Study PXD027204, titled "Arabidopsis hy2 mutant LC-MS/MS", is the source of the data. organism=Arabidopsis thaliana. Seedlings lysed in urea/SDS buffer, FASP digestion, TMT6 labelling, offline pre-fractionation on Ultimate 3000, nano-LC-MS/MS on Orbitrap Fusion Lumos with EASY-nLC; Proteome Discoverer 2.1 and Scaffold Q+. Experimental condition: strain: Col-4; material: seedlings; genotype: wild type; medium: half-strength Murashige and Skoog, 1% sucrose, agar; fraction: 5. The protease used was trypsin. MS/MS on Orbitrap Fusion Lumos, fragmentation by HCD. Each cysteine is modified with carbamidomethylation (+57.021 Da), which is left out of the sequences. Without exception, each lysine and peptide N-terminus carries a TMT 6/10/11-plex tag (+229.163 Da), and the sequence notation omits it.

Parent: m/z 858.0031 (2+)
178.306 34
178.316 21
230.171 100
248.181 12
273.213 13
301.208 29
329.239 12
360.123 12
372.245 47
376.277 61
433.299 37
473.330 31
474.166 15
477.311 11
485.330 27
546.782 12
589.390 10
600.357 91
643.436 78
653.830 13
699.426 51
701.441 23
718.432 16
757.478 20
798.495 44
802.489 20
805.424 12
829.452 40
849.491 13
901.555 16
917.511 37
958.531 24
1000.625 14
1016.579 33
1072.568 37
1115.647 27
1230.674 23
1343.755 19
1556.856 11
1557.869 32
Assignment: AAIDVVCNPLGK [99%]
Modifications: only the fixed ones; Chemical formula: C70[13C]8H133N17[15N]2O21S; Calculated monoisotopic mass: 1713.9853 Da; Precursor error: +3.7 ppm; Residues whose order the peaks leave open: P9-L10
Peak assignments: [(230.17, "cleaved tag"), (600.36, "b4"), (643.44, "y4"), (376.28, "y1"), (699.43, "b5"), (372.25, "b2"), (798.50, "b6"), (433.30, "y2"), (917.51, "y6"), (1072.57, "b8"), (1016.58, "y7"), (301.21, "b1"), (485.33, "b3"), (1115.65, "y8"), (958.53, "b7"), (1230.67, "y9"), (757.48, "y5"), (1343.76, "y10"), (849.49, "p-NH3^2"), (273.21, "a1")]